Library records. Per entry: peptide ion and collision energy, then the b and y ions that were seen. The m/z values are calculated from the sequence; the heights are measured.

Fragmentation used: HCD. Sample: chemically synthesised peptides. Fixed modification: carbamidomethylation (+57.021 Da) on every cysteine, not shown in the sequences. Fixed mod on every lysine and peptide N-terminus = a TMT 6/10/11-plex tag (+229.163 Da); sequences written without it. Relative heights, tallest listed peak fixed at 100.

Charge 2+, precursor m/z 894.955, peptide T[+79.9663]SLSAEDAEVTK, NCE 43
```
pk 376.276 100 (y1)
pk 411.184 21 (b1)
pk 477.323 90 (y2)
pk 498.216 7 (b2)
pk 576.392 44 (y3)
pk 611.300 4 (b3)
pk 698.332 1 (b4)
pk 705.434 14 (y4)
pk 769.369 1 (b5)
pk 776.472 35 (y5)
pk 891.498 12 (y6)
pk 898.412 2 (b6)
pk 1013.439 2 (b7)
pk 1020.541 6 (y7)
pk 1091.578 4 (y8)
pk 1178.610 7 (y9)
pk 1378.726 2 (y11)
```

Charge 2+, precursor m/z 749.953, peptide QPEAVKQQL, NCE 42
```
pk 132.102 1 (y1)
pk 260.160 1 (y2)
pk 358.229 100 (b1)
pk 455.282 2 (b2)
pk 556.347 15 (b6^2)
pk 571.343 1 (y8^2)
pk 584.324 20 (b3)
pk 620.377 7 (b7^2)
pk 655.361 23 (b4)
pk 684.406 4 (b8^2)
pk 745.477 26 (y4)
pk 844.545 8 (y5)
pk 915.582 10 (y6)
pk 1044.625 3 (y7)
pk 1141.678 39 (y8)
```

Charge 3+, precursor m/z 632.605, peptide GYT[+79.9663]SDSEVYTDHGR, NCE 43
```
pk 175.119 43 (y1)
pk 232.140 16 (y2)
pk 242.617 2 (y4^2)
pk 287.192 18 (b1)
pk 293.141 3 (y5^2)
pk 369.199 100 (y3)
pk 374.672 3 (y6^2)
pk 450.255 18 (b2)
pk 484.226 10 (y4)
pk 585.274 25 (y5)
pk 633.273 7 (y11^2)
pk 748.337 28 (y6)
pk 833.328 5 (b5)
pk 847.406 9 (y7)
```

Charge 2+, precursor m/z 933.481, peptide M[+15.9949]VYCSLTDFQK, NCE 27
```
pk 376.276 44 (y1)
pk 377.206 41 (b1)
pk 476.274 33 (b2)
pk 504.334 21 (y2)
pk 639.337 17 (b3)
pk 651.403 100 (y3)
pk 766.430 17 (y4)
pk 799.368 10 (b4)
pk 867.477 29 (y5)
pk 886.400 7 (b5)
pk 980.561 8 (y6)
pk 999.484 8 (b6)
pk 1067.593 15 (y7)
pk 1100.532 6 (b7)
pk 1215.559 21 (b8)
pk 1227.624 13 (y8)
pk 1362.627 4 (b9)
pk 1390.687 17 (y9)
pk 1489.756 9 (y10)
```

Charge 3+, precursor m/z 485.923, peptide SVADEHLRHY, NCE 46
```
pk 182.081 7 (y1)
pk 317.202 44 (b1)
pk 319.140 19 (y2)
pk 363.196 2 (y5^2)
pk 416.271 40 (b2)
pk 434.722 4 (b6^2)
pk 475.241 11 (y3)
pk 487.308 26 (b3)
pk 588.325 25 (y4)
pk 602.335 100 (b4)
pk 725.384 8 (y5)
pk 731.377 36 (b5)
pk 854.427 3 (y6)
pk 868.436 3 (b6)
pk 969.454 2 (y7)
pk 1040.491 2 (y8)
```

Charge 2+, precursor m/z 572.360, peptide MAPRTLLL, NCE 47
```
pk 132.102 8 (y1)
pk 245.186 11 (y2)
pk 343.204 23 (b4^2)
pk 361.211 48 (b1)
pk 393.728 5 (b5^2)
pk 432.248 100 (b2)
pk 450.270 5 (b6^2)
pk 506.812 1 (b7^2)
pk 529.301 5 (b3)
pk 615.419 1 (y5)
pk 685.402 1 (b4)
pk 712.472 8 (y6)
pk 783.509 7 (y7)
```

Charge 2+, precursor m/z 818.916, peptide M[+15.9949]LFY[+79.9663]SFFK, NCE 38
```
pk 376.276 100 (y1)
pk 377.206 48 (b1)
pk 490.290 16 (b2)
pk 523.344 54 (y2)
pk 630.817 1 (y7^2)
pk 637.358 9 (b3)
pk 670.413 30 (y3)
pk 757.445 38 (y4)
pk 880.388 2 (b4)
pk 1000.474 19 (y5)
pk 1147.543 18 (y6)
pk 1260.627 15 (y7)
```